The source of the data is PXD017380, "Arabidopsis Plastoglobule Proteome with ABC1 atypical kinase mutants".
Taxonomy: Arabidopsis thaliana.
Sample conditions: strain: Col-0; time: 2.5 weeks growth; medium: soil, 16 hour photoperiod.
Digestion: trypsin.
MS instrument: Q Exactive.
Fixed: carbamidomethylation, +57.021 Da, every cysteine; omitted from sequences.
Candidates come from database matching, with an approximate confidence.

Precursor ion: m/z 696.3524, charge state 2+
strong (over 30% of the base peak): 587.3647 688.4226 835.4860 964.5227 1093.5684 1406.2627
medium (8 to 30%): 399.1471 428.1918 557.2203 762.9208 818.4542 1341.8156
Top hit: [Acetyl]-AANEEFTGNLKR, 90%
Mods: acetylation on the N-terminus
Chemical formula: C59H94N18O21
Error: +4.4 ppm
Explained intensity: 75%
Bond coverage: 5 of 11
Order not fixed by the main ion series: A1-N3, G8-R12
Peak identities: {"587.3647": "y5", "688.4226": "y6", "835.4860": "y7", "964.5227": "y8", "1093.5684": "y9", "557.2203": "b5", "818.4542": "y7-17"}